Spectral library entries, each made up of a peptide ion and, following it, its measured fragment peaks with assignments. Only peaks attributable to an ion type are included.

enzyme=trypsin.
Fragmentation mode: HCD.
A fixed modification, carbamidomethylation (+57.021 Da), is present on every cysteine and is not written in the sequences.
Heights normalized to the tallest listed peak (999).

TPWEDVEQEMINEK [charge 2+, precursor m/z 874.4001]
129.102 201 y1-H2O
130.086 179 y1-NH3
147.113 272 y1
159.092 999 imm W
171.113 567 a2
199.108 287 b2
228.135 113 int(IN)
256.144 222 int(PW-CO)
258.145 239 y2-H2O
276.155 140 y2
284.139 294 int(PW)
385.185 228 b3
390.198 724 y3
413.181 202 int(PWE)
431.157 191 int(WED)
503.283 337 y4
514.229 225 b4
528.209 147 int(PWED)
627.277 148 int(PWEDV)
629.258 303 b5
634.325 330 y5
700.326 165 a6
728.318 155 b6
763.360 248 y6
823.871 268 y13++
857.368 184 b7
865.892 199 precursor-NH3++
891.426 255 y7
1020.467 427 y8
1114.469 250 b9
1119.526 250 y9
1234.552 505 y10
1363.602 360 y11
1364.608 369 y11 M+1
Conf.: very high

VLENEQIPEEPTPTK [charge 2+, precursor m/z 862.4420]
129.102 74 y1-H2O
147.113 89 y1
185.165 223 a2
213.160 247 b2
216.098 39 int(EN-CO)
226.082 79 int(EN-H2O)
227.103 42 int(PE)
243.133 48 int(LE)
244.092 73 int(EN)
327.201 106 y3-H2O
342.201 48 b3
345.214 170 y3
356.145 109 int(PEE)
357.178 51 int(LEN)
372.150 90 int(NEQ)
456.244 44 b4
525.302 71 y5-H2O
543.312 245 y5
554.249 56 int(PEEPT)
568.266 64 b5-NH3
585.288 59 b5
672.351 85 y6
696.322 73 b6-NH3
826.437 56 b7
880.429 72 y8-H2O
898.453 999 y8
1011.550 177 y9
1122.562 66 y10-NH3
1139.603 69 y10
1511.724 71 y13
Conf.: very high

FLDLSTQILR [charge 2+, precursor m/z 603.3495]
84.045 115 imm Q-NH3
86.097 692 imm L/I
88.040 34 imm D
101.072 84 imm Q
120.081 999 imm F
158.092 24 y1-NH3
173.128 34 int(LS-CO)
175.119 135 y1
189.088 45 int(ST)
201.124 145 int(LS)
229.118 72 int(LD)
230.115 24 int(TQ)
233.165 439 a2
261.160 135 b2
288.203 47 y2
376.186 156 b3
401.288 23 y3
529.343 31 y4
630.392 71 y5
717.425 203 y6
830.506 164 y7
927.521 21 y8-H2O
945.537 374 y8
1058.614 28 y9
Conf.: very high